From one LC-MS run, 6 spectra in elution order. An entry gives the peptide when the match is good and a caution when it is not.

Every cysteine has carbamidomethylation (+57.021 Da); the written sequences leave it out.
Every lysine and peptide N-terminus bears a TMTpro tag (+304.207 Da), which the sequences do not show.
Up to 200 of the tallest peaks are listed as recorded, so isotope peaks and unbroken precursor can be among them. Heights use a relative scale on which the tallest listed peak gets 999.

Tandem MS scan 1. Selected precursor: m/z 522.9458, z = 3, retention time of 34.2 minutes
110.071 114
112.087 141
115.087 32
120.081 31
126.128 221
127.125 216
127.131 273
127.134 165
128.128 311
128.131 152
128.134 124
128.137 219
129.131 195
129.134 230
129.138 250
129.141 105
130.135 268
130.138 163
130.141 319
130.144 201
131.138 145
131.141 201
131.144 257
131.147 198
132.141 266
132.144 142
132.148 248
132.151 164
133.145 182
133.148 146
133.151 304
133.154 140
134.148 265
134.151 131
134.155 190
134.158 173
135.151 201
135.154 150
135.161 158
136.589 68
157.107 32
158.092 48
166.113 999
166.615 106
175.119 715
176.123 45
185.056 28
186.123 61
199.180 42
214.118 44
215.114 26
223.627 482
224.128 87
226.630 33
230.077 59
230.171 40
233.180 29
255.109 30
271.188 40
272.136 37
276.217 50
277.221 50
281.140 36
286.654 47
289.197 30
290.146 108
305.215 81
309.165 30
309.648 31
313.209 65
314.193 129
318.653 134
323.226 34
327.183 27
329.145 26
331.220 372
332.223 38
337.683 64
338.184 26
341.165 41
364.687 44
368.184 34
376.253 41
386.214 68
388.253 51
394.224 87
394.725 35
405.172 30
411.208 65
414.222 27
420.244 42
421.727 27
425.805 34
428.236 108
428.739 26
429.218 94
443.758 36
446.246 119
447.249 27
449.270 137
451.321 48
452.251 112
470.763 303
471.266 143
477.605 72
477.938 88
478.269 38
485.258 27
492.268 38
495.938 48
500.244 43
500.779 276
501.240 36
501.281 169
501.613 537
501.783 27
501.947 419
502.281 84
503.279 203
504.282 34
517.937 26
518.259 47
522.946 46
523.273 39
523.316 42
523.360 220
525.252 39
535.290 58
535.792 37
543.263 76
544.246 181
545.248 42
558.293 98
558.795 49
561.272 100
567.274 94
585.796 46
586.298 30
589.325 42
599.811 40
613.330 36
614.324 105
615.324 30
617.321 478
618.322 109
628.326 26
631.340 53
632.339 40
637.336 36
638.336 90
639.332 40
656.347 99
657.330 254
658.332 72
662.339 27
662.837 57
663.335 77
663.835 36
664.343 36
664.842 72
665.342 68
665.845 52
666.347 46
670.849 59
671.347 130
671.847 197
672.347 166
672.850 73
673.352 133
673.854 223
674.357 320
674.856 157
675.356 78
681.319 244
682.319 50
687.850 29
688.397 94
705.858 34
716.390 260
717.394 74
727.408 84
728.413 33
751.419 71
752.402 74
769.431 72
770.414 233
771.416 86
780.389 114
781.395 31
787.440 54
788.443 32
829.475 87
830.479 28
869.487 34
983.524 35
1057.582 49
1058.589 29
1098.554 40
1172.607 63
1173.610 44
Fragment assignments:
166.113,y2^2+
175.119,y1
501.613,parent-CH4SO^3+
223.627,y3^2+
617.321,b3-CH4SO
501.947,parent-CH4SO^3+ M+1
331.220,y2
674.357,y5
130.141,reporter
128.128,reporter
133.151,reporter
500.779,y8^2+
127.131,reporter
130.135,reporter
132.141,reporter
134.148,reporter
716.390,b4-CH4SO
131.144,reporter
657.330,y5-NH3
129.138,reporter
132.148,reporter
681.319,b3
770.414,y6-NH3
129.134,reporter
126.128,reporter
128.137,reporter
127.125,reporter
503.279,b2-CH4SO
131.141,reporter
135.151,reporter
130.144,reporter
131.147,reporter
129.131,reporter
134.155,reporter
133.145,reporter
544.246,y4-NH3
134.158,reporter
501.281,y8^2+ M+1
127.134,reporter
132.151,reporter
130.138,reporter
135.161,reporter
128.131,reporter
135.154,reporter
133.148,reporter
131.138,reporter
132.144,reporter
112.087,immonium R-NH3
133.154,reporter
134.151,reporter
314.193,y2-NH3
128.134,reporter
446.246,y3
780.389,b4
452.251,b1
618.322,b3-CH4SO M+1
428.236,y3-H2O
166.615,y2^2+ M+1
129.141,reporter
561.272,y4
656.347,y5-H2O
558.293,y9^2+
429.218,y3-NH3
567.274,b2
394.224,y6^2+
829.475,b5-CH4SO
224.128,y3^2+ M+1
771.416,y6-NH3 M+1
502.281,parent-CH4SO^3+ M+2
305.215,whole tag
675.356,y5 M+1
543.263,y4-H2O
717.394,b4-CH4SO M+1
658.332,y5-NH3 M+1
769.431,y6-H2O
313.209,y2-H2O
337.683,y5^2+
1172.607,b8-CH4SO
186.123,internal NV-CO
230.077,internal DN
787.440,y6
682.319,b3 M+1
1057.582,b7-CH4SO
558.795,y9^2+ M+1
158.092,y1-NH3
522.946,parent^3+
176.123,y1 M+1
1173.610,b8-CH4SO M+1
214.118,internal NV
500.244,internal IDDR
545.248,y4-NH3 M+1
1098.554,y9-NH3
492.268,y8-NH3^2+
332.223,y2 M+1
272.136,y4-H2O^2+
443.758,y7^2+
281.140,y4^2+
983.524,y8-NH3
394.725,y6^2+ M+1
504.282,b2-CH4SO M+1
869.487,y7-NH3
157.107,y1-H2O
788.443,y6 M+1
781.395,b4 M+1
687.850,b9-H2O^2+
1058.589,b7-CH4SO M+1
830.479,b5-CH4SO M+1
447.249,y3 M+1
501.783,y8^2+ M+2
329.145,internal DNV
215.114,y3-NH3^2+
338.184,y5^2+ M+1
What it could be: {"M[Oxidation]DNVLIDDRR": "firm, 99%"}
Order taken from the database: none

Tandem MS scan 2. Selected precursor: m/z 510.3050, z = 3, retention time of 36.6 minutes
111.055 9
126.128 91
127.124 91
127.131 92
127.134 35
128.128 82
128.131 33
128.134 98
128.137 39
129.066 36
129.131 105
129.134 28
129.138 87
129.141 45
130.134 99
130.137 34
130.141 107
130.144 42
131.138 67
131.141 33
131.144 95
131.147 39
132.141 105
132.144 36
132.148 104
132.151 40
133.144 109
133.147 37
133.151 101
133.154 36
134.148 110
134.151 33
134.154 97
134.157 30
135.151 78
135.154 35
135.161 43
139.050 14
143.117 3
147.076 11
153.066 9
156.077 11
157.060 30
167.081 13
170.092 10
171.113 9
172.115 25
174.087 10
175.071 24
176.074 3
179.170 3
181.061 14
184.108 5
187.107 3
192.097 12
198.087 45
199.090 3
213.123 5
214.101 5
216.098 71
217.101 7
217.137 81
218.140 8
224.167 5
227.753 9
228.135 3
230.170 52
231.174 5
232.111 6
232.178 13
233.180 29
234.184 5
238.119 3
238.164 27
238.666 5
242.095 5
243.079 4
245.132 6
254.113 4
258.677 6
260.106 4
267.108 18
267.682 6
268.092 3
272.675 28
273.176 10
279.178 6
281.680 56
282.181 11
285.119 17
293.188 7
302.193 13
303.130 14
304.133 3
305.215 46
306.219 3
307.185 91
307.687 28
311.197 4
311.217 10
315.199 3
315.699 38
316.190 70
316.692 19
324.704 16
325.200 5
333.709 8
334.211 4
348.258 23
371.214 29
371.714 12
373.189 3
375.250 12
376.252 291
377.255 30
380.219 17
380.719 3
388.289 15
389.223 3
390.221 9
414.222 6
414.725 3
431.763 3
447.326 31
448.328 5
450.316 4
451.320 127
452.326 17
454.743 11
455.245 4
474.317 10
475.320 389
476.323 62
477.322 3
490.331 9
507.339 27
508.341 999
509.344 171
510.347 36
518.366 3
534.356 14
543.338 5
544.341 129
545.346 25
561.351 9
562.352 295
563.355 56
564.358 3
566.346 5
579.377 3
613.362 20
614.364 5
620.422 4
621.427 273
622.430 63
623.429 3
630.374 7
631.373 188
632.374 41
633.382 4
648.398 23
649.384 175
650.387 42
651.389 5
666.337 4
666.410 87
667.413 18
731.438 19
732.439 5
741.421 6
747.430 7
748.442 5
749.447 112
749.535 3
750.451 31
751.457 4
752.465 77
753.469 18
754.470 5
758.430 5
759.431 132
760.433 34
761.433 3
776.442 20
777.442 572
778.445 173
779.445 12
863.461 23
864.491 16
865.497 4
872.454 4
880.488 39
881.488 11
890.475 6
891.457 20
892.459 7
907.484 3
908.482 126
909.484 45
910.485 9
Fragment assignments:
508.341,y2
777.442,b5
475.320,b2
562.352,b3
376.252,b1
621.427,y3
631.373,b4-H2O
649.384,b4
778.445,b5 M+1
509.344,y2 M+1
759.431,b5-H2O
544.341,b3-H2O
451.320,y1
908.482,b6
749.447,a5
134.148,reporter
133.144,reporter
130.141,reporter
132.141,reporter
129.131,reporter
132.148,reporter
133.151,reporter
130.134,reporter
128.134,reporter
134.154,reporter
131.144,reporter
127.131,reporter
127.124,reporter
126.128,reporter
129.138,reporter
128.128,reporter
217.137,internal MI-CO
135.151,reporter
752.465,y4
216.098,internal SQ
131.138,reporter
622.430,y3 M+1
476.323,b2 M+1
563.355,b3 M+1
305.215,whole tag
129.141,reporter
198.087,internal SQ-H2O
909.484,b6 M+1
135.161,reporter
130.144,reporter
650.387,b4 M+1
632.374,b4-H2O M+1
132.151,reporter
131.147,reporter
880.488,a6
128.137,reporter
133.147,reporter
132.144,reporter
510.347,y2 M+2
133.154,reporter
135.154,reporter
127.134,reporter
130.137,reporter
760.433,b5-H2O M+1
131.141,reporter
128.131,reporter
134.151,reporter
447.326,a2
750.451,a5 M+1
134.157,reporter
377.255,b1 M+1
157.060,internal SS-H2O
129.134,reporter
545.346,b3-H2O M+1
175.071,internal SS
348.258,a1
891.457,b6-NH3
753.469,y4 M+1
285.119,internal SSQ-H2O
452.326,y1 M+1
303.130,internal SSQ
534.356,a3
779.445,b5 M+2
881.488,a6 M+1
147.076,internal SS-CO
311.217,y3^2+
171.113,internal IG
490.331,y2-H2O
910.485,b6 M+2
218.140,internal MI-CO M+1
892.459,b6-NH3 M+1
217.101,internal SQ M+1
245.132,internal MI
232.111,internal QM-CO
890.475,b6-H2O
651.389,b4 M+2
754.470,y4 M+2
448.328,a2 M+1
260.106,internal QM
633.382,b4-H2O M+2
751.457,a5 M+2
199.090,internal SQ-H2O M+1
623.429,y3 M+2
564.358,b3 M+2
143.117,internal IG-CO
176.074,internal SS M+1
761.433,b5-H2O M+2
187.107,internal VS
304.133,internal SSQ M+1
306.219,whole tag M+1
373.189,internal QMI
What it could be: {"AVSSQMIGK": "firm, 99%"}
Order taken from the database: none

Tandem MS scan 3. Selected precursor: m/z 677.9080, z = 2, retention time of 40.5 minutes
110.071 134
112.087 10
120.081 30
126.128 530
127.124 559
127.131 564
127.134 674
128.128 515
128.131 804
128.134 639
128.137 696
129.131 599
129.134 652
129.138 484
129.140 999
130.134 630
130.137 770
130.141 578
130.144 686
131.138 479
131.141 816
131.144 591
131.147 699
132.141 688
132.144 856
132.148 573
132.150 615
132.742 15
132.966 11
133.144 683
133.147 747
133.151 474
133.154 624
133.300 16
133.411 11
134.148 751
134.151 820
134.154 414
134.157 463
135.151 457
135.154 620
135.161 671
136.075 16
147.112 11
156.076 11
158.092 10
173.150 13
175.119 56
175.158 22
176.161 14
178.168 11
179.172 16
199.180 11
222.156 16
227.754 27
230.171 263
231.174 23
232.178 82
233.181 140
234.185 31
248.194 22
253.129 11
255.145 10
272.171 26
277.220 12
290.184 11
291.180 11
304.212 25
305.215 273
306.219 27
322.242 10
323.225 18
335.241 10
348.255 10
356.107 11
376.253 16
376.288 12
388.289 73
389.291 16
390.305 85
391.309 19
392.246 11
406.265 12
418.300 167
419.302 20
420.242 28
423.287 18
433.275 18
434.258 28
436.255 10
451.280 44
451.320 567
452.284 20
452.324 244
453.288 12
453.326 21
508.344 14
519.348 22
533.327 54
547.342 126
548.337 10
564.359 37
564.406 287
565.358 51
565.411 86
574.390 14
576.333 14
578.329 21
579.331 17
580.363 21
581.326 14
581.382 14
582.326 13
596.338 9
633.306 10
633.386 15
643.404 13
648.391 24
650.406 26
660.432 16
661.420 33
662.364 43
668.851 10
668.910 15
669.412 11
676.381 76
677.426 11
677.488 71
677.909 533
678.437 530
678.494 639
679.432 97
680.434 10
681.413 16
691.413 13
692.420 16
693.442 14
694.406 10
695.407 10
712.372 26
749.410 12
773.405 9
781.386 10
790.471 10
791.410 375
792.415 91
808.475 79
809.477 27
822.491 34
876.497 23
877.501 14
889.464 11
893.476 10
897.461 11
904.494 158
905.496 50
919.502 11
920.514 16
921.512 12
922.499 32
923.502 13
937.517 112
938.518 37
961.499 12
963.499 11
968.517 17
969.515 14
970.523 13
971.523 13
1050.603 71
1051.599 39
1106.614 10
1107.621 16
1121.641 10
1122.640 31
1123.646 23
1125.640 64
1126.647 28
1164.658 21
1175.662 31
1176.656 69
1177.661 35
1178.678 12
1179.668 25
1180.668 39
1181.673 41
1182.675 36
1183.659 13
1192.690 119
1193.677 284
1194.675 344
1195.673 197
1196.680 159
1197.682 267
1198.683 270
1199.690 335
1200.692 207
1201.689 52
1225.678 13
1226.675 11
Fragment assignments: none
What it could be: no reliable match

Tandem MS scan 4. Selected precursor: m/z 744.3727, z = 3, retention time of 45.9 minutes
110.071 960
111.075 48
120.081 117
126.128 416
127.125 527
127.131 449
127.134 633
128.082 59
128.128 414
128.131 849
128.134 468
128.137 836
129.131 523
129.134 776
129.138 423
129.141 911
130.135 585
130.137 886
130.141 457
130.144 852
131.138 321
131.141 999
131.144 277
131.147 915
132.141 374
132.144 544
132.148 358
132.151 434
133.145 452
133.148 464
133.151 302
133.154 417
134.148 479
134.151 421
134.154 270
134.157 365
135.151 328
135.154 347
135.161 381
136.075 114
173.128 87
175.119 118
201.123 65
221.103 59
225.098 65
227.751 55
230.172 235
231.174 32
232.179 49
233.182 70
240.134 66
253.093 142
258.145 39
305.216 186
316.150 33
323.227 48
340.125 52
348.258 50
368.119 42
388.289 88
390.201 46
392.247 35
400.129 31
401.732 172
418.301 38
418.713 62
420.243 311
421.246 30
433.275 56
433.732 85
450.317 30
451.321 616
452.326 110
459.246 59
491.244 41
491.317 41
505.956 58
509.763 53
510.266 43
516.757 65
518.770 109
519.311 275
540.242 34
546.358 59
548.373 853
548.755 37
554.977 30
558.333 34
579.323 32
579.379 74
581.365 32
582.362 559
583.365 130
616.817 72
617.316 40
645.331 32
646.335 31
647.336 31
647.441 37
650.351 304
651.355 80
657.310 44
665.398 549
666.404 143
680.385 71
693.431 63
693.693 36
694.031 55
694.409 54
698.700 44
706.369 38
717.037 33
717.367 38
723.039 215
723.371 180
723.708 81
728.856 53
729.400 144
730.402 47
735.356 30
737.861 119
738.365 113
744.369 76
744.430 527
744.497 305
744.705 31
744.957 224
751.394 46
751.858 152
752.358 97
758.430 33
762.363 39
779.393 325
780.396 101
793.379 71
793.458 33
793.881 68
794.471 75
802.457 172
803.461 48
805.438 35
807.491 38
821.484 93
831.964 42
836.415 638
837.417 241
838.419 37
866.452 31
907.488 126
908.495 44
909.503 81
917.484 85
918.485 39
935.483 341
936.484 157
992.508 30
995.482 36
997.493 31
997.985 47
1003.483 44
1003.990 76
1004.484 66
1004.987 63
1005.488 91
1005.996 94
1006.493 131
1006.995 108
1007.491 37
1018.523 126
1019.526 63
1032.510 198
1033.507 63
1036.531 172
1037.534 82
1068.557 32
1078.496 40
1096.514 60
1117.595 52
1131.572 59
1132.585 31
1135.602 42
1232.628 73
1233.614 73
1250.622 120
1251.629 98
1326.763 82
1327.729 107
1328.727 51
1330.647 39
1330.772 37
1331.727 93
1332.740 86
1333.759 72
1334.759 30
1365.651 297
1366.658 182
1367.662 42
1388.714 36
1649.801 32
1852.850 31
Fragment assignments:
131.141,reporter
110.071,immonium H
131.147,reporter
129.141,reporter
130.137,reporter
130.144,reporter
128.131,reporter
128.137,reporter
129.134,reporter
836.415,b5
127.134,reporter
451.321,y1
130.135,reporter
582.362,y2
665.398,y3-CH4SO
132.144,reporter
127.125,reporter
129.131,reporter
134.148,reporter
128.134,reporter
133.148,reporter
130.141,reporter
133.145,reporter
127.131,reporter
132.151,reporter
129.138,reporter
134.151,reporter
133.154,reporter
126.128,reporter
128.128,reporter
135.161,reporter
132.141,reporter
134.157,reporter
132.148,reporter
135.154,reporter
935.483,b6
135.151,reporter
779.393,b4
131.138,reporter
420.243,b1
650.351,b3
133.151,reporter
1365.651,b10
131.144,reporter
519.311,b2
134.154,reporter
837.417,b5 M+1
723.039,parent-CH4SO^3+
1032.510,y6-CH4SO
305.216,whole tag
1366.658,b10 M+1
723.371,parent-CH4SO^3+ M+1
401.732,y4-CH4SO^2+
802.457,y4-CH4SO
1036.531,b7
936.484,b6 M+1
751.858,b11^2+
729.400,y3
666.404,y3-CH4SO M+1
253.093,internal DH
583.365,y2 M+1
907.488,a6
1018.523,b7-H2O
1250.622,b9
452.326,y1 M+1
780.396,b4 M+1
1251.629,b9 M+1
752.358,b11^2+ M+1
173.128,internal VT-CO
433.732,y4^2+
917.484,b6-H2O
1037.534,b7 M+1
723.708,parent-CH4SO^3+ M+2
651.355,b3 M+1
744.369,parent^3+
1232.628,b9-H2O
240.134,internal GVT-H2O
516.757,y6-CH4SO^2+
225.098,internal DH-CO
201.123,internal VT
1033.507,y6-CH4SO M+1
1019.526,b7-H2O M+1
1096.514,y6
1131.572,y7-CH4SO
459.246,y5-CH4SO^2+
1117.595,b8-H2O
111.075,immonium H M+1
803.461,y4-CH4SO M+1
730.402,y3 M+1
751.394,a4
908.495,a6 M+1
1367.662,b10 M+2
368.119,internal DDH
1135.602,b8
491.317,a2
491.244,y5^2+
1078.496,y6-H2O
258.145,internal GVT
918.485,b6-H2O M+1
838.419,b5 M+2
548.755,y6^2+
1388.714,y10-CH4SO
392.247,a1
540.242,y6-NH3^2+
316.150,internal TVD
1132.585,y7-CH4SO M+1
866.452,y4
744.705,parent^3+ M+1
400.129,internal DHM[Oxidation]
421.246,b1 M+1
What it could be: {"DVMEGVTVDDHM[Oxidation]MK": "firm, 99%"}
Order taken from the database: none

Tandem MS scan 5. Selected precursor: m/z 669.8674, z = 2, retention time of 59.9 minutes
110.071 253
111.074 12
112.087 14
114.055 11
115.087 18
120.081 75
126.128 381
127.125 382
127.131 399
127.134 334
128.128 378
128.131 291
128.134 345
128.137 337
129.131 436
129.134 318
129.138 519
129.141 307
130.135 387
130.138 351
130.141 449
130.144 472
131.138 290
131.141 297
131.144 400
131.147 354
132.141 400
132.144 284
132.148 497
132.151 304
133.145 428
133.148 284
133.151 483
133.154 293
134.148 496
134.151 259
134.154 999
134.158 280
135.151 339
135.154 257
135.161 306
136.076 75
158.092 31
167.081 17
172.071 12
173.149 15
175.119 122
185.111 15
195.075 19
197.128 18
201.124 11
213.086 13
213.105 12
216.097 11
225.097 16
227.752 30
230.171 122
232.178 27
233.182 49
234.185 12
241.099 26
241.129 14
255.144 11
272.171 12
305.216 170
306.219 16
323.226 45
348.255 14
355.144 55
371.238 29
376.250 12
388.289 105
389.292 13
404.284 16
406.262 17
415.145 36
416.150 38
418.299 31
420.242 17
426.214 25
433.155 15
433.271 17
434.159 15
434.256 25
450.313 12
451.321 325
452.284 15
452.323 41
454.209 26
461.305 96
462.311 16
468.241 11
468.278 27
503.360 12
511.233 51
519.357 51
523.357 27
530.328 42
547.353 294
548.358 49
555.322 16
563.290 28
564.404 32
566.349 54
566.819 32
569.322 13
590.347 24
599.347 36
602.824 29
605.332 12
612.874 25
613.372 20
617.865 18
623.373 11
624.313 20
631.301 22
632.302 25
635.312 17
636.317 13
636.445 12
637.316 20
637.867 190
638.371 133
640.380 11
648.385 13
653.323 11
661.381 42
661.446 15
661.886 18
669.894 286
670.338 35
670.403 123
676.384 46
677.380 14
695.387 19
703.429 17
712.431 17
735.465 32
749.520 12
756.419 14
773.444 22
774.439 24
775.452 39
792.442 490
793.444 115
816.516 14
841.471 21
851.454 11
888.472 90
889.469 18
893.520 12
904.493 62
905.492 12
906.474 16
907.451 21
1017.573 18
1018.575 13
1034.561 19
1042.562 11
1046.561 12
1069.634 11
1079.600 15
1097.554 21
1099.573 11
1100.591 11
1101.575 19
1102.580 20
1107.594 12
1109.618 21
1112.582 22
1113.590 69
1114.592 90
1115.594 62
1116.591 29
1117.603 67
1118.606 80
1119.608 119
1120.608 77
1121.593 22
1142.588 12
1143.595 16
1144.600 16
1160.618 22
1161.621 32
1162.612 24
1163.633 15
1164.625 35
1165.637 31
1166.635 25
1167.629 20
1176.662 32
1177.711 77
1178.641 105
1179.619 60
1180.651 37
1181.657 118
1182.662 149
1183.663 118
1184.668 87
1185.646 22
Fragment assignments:
134.154,reporter
129.138,reporter
132.148,reporter
134.148,reporter
133.151,reporter
130.144,reporter
130.141,reporter
129.131,reporter
133.145,reporter
131.144,reporter
132.141,reporter
127.131,reporter
130.135,reporter
127.125,reporter
126.128,reporter
128.128,reporter
131.147,reporter
130.138,reporter
128.134,reporter
135.151,reporter
128.137,reporter
127.134,reporter
129.134,reporter
129.141,reporter
135.161,reporter
132.151,reporter
131.141,reporter
133.154,reporter
128.131,reporter
131.138,reporter
133.148,reporter
132.144,reporter
134.158,reporter
134.151,reporter
135.154,reporter
637.867,parent-CH4SO^2+
305.216,whole tag
638.371,parent-CH4SO^2+ M+1
175.119,y1
904.493,b5
676.384,b3
775.452,b4
599.347,y5-CH4SO
158.092,y1-NH3
371.238,y3-CH4SO
434.256,b1
841.471,y7-CH4SO
1017.573,b6
712.431,y6-CH4SO
406.262,a1
306.219,whole tag M+1
112.087,immonium R-NH3
648.385,a3
1018.575,b6 M+1
905.492,b5 M+1
What it could be: {"EEIVELM[Oxidation]R": "good, 90%"}
Order taken from the database: E2-I3

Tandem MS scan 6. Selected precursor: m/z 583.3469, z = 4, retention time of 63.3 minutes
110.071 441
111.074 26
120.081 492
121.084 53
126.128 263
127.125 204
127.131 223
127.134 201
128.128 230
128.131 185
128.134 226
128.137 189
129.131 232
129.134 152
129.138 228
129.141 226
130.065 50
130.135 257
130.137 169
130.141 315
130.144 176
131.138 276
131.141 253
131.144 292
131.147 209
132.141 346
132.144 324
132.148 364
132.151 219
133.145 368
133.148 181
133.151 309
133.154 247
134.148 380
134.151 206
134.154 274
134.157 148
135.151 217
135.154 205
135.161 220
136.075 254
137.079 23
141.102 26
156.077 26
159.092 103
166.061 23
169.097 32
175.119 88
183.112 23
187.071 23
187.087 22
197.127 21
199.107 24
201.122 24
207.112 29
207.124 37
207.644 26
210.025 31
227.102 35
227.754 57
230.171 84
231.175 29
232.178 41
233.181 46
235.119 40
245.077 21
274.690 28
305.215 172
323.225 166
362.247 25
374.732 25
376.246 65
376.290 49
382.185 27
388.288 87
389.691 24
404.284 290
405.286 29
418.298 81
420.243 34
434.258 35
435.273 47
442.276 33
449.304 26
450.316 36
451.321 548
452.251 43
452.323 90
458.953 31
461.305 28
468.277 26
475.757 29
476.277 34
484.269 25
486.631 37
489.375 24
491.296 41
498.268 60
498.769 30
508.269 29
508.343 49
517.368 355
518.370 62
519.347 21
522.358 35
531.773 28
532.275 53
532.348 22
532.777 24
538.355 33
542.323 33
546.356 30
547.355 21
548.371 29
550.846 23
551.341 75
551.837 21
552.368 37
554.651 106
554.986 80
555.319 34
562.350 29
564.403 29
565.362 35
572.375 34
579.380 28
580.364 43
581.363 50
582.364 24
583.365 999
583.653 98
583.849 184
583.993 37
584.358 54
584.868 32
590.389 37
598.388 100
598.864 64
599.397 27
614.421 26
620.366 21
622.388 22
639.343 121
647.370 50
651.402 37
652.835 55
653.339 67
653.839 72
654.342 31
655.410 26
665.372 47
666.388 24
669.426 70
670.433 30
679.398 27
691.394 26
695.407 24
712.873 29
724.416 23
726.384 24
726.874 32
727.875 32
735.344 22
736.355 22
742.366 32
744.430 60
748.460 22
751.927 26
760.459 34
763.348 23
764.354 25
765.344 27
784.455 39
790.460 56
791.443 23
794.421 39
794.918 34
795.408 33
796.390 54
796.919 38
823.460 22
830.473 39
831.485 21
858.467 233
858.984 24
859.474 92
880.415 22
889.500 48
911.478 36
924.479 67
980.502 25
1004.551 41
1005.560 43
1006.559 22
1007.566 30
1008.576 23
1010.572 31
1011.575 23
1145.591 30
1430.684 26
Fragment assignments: none
What it could be: no reliable match

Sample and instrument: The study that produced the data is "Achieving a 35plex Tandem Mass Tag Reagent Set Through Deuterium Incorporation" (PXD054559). The sample under study is from Homo sapiens. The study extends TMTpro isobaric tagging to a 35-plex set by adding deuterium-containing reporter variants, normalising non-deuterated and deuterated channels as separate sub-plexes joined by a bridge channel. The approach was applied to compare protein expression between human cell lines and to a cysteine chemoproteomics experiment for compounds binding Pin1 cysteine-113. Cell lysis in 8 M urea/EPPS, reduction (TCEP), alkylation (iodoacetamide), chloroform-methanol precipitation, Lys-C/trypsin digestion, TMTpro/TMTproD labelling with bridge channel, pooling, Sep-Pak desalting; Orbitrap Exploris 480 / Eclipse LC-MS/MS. Digested with trypsin. For these spectra the fragmentation method was HCD.